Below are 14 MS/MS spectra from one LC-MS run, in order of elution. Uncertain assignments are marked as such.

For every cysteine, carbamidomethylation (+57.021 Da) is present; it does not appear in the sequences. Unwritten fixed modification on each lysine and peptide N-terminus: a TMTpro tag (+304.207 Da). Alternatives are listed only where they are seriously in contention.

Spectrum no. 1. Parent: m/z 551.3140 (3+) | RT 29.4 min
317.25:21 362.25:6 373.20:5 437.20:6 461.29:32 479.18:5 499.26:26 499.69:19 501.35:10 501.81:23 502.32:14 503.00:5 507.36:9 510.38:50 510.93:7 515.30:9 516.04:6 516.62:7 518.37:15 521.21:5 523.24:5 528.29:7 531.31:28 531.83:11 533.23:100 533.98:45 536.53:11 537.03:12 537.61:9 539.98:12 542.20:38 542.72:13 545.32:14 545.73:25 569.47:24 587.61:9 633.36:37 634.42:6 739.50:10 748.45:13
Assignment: not identified

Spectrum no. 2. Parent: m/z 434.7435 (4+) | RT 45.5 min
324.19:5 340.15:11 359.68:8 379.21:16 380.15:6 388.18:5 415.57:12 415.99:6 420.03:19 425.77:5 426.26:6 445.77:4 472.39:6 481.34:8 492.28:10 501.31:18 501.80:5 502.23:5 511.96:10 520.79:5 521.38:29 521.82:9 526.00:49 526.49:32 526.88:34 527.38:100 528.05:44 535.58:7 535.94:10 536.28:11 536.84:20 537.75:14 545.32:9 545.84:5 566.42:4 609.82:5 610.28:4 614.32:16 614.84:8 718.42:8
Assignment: GREQSRPELGFR
Assignment confidence: 90%
Runners-up: none close
Bonds covered: 6 of 11 | Stretches of unproven order: G1-R2, S5-R6, P7-E8, G10-R12
Peaks accounted for:
324.19 5 b3++
340.15 11 unknown
359.68 8 y6++
379.21 16 y3
380.15 6 y3 isotope
388.18 5 unknown
415.57 12 unknown
415.99 6 unknown
420.03 19 unknown
425.77 5 unknown
426.26 6 unknown
445.77 4 unknown
472.39 6 unknown
481.34 8 y8++
492.28 10 y4
501.31 18 unknown
501.80 5 unknown
502.23 5 unknown
511.96 10 unknown
520.79 5 unknown
521.38 29 unknown
521.82 9 unknown
526.00 49 unknown
526.49 32 unknown
526.88 34 unknown
527.38 100 unknown
528.05 44 unknown
535.58 7 unknown
535.94 10 unknown
536.28 11 unknown
536.84 20 unknown
537.75 14 unknown
545.32 9 y9++
545.84 5 unknown
566.42 4 unknown
609.82 5 y10++
610.28 4 unknown
614.32 16 unknown
614.84 8 unknown
718.42 8 y6

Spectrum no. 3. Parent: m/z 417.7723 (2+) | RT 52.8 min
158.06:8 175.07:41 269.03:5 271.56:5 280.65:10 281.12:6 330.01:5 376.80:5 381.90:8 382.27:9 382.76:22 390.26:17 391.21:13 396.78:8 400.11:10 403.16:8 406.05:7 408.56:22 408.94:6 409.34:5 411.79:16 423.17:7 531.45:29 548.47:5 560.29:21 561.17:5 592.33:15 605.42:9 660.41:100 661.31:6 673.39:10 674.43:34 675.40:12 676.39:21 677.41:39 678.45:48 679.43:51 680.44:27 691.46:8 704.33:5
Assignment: no reliable match

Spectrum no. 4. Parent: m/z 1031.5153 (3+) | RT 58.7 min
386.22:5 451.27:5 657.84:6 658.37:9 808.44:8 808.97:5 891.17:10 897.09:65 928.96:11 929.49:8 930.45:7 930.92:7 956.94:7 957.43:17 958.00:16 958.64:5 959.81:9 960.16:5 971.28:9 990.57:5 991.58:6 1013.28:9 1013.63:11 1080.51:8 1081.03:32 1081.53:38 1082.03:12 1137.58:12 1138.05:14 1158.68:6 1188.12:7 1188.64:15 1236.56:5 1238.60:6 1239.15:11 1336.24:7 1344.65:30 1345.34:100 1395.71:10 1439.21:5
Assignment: unknown

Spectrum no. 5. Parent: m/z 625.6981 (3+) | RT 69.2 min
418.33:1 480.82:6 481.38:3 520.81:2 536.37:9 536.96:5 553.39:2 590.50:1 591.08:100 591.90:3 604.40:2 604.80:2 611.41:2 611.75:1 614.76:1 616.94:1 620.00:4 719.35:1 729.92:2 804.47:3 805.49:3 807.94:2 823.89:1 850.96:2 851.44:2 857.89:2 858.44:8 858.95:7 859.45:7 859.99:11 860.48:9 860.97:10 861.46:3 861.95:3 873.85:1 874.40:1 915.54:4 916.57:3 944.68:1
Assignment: LGLTDRPVVVCVSR
Assignment confidence: 90%
Runners-up: none close
Bonds covered: 3 of 13 | Stretches of unproven order: L1-D5, P7-S13
Peaks accounted for:
418.33 1 unknown
480.82 6 unknown
481.38 3 unknown
520.81 2 unknown
536.37 9 y9++
536.96 5 unknown
553.39 2 unknown
590.50 1 unknown
591.08 100 unknown
591.90 3 unknown
604.40 2 unknown
604.80 2 unknown
611.41 2 unknown
611.75 1 unknown
614.76 1 unknown
616.94 1 unknown
620.00 4 unknown
719.35 1 unknown
729.92 2 unknown
804.47 3 b5
805.49 3 unknown
807.94 2 unknown
823.89 1 unknown
850.96 2 b13++
851.44 2 unknown
857.89 2 unknown
858.44 8 unknown
858.95 7 unknown
859.45 7 unknown
859.99 11 unknown
860.48 9 unknown
860.97 10 unknown
861.46 3 unknown
861.95 3 unknown
873.85 1 unknown
874.40 1 unknown
915.54 4 y8
916.57 3 unknown
944.68 1 unknown

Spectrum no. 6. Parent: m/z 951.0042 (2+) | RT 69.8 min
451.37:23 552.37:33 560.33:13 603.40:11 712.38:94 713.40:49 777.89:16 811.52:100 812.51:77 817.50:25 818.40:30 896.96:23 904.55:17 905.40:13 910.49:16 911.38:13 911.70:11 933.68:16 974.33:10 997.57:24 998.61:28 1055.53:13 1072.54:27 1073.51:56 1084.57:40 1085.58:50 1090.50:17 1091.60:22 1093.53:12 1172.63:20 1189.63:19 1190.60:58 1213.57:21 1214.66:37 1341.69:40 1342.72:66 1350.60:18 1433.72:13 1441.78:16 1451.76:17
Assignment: unknown

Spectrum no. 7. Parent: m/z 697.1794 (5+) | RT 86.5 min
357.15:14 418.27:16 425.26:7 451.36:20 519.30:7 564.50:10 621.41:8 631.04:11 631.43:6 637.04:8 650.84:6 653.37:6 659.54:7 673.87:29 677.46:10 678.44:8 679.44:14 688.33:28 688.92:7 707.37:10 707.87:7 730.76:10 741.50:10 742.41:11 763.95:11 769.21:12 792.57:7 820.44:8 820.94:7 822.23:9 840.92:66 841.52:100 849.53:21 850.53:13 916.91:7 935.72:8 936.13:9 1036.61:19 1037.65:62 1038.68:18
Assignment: IPYGGGIGAVEHHSESPETLFAHVAGLK
Assignment confidence: 90%
Runners-up: none close
Bonds covered: 7 of 27 | Stretches of unproven order: P2-Y3, I7-A25
Peaks accounted for:
357.15 14 unknown
418.27 16 b1
425.26 7 b6++
451.36 20 y1
519.30 7 unknown
564.50 10 y2
621.41 8 y3
631.04 11 unknown
631.43 6 unknown
637.04 8 unknown
650.84 6 unknown
653.37 6 unknown
659.54 7 unknown
673.87 29 unknown
677.46 10 unknown
678.44 8 unknown
679.44 14 unknown
688.33 28 unknown
688.92 7 unknown
707.37 10 unknown
707.87 7 unknown
730.76 10 unknown
741.50 10 unknown
742.41 11 unknown
763.95 11 unknown
769.21 12 unknown
792.57 7 b5
820.44 8 unknown
820.94 7 unknown
822.23 9 unknown
840.92 66 b14++ or y21+++
841.52 100 unknown
849.53 21 b6
850.53 13 b6 isotope
916.91 7 unknown
935.72 8 y25+++
936.13 9 unknown
1036.61 19 unknown
1037.65 62 unknown
1038.68 18 unknown

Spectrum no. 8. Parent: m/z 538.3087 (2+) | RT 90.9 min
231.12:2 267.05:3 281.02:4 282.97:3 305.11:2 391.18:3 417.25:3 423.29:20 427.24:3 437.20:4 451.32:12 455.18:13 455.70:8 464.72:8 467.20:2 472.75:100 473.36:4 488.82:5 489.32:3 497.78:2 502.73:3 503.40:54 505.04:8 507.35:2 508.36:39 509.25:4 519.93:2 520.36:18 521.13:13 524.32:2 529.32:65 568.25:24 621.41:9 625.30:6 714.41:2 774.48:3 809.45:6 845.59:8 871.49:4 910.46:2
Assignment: no reliable match

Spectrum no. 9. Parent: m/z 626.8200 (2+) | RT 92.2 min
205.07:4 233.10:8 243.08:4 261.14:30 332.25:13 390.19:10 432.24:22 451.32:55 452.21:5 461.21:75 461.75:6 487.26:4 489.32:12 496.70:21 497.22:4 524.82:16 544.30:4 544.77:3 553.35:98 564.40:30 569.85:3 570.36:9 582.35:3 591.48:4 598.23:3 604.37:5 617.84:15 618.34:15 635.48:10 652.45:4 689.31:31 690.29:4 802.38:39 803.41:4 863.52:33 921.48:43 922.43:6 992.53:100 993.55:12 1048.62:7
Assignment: no confident match

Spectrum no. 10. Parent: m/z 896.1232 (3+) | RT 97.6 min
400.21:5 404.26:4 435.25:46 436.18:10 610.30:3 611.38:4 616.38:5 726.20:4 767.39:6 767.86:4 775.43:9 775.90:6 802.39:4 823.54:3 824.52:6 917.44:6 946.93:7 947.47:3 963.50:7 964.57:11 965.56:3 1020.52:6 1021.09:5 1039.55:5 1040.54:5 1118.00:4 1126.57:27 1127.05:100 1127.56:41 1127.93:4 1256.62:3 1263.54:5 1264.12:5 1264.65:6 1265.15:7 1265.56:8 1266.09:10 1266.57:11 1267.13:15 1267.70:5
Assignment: VVLWFASGNRDEDVFPDPYR
Assignment confidence: 85%
Runners-up: none close
Bonds covered: 7 of 19 | Stretches of unproven order: V2-L3, F5-D11, E12-V14, F15-D17, P18-Y19
Peaks accounted for:
400.21 5 unknown
404.26 4 b1
435.25 46 y3
436.18 10 y3 isotope
610.30 3 unknown
611.38 4 unknown
616.38 5 b3
726.20 4 unknown
767.39 6 unknown
767.86 4 unknown
775.43 9 b11++
775.90 6 unknown
802.39 4 b4
823.54 3 unknown
824.52 6 unknown
917.44 6 unknown
946.93 7 b14++
947.47 3 unknown
963.50 7 unknown
964.57 11 unknown
965.56 3 unknown
1020.52 6 unknown
1021.09 5 unknown
1039.55 5 unknown
1040.54 5 unknown
1118.00 4 unknown
1126.57 27 unknown
1127.05 100 b17++
1127.56 41 unknown
1127.93 4 unknown
1256.62 3 b19++
1263.54 5 unknown
1264.12 5 unknown
1264.65 6 unknown
1265.15 7 unknown
1265.56 8 unknown
1266.09 10 unknown
1266.57 11 unknown
1267.13 15 unknown
1267.70 5 unknown

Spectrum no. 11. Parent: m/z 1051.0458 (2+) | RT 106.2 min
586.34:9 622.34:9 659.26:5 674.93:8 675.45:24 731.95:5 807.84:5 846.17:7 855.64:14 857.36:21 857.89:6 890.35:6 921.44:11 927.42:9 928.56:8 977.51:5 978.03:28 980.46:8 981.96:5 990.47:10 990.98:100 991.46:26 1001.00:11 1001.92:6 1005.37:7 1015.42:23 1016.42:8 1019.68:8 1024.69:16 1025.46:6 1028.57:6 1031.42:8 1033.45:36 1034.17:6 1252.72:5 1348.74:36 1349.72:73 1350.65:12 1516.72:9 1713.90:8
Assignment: unidentified

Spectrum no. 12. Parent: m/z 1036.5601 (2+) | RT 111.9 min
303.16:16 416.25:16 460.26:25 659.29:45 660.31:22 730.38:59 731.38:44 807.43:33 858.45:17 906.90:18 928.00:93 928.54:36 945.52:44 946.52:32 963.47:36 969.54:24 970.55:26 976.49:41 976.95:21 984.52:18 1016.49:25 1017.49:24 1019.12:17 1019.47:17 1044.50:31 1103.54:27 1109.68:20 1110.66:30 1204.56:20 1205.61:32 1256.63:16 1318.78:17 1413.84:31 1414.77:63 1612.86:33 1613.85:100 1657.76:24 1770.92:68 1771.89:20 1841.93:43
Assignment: no reliable match

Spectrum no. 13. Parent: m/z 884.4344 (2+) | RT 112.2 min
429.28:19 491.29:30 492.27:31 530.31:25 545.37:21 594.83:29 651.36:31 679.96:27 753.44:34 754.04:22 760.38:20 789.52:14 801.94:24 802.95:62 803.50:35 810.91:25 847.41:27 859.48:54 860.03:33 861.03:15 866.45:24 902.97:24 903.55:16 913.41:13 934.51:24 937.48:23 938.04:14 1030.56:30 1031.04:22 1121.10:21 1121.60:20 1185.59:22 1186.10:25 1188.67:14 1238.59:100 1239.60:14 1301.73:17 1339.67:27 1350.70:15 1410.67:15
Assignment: unknown

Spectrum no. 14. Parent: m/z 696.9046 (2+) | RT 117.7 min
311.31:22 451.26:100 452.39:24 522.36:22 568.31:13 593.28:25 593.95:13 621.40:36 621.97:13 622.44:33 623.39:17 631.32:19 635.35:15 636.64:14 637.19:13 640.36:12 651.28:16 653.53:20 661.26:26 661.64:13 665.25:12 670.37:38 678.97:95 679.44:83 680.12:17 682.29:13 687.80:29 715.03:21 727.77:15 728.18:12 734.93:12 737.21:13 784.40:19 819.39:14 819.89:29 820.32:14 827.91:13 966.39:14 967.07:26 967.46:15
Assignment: no reliable match

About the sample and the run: The sample derives from Streptomyces formicae. Recorded for this sample: material: whole-cell biomass; medium: SFM agar; time: 5 days growth. Proteins were digested with trypsin. Measured on Orbitrap Eclipse (CID). Fragment m/z values are accurate only to about 0.5.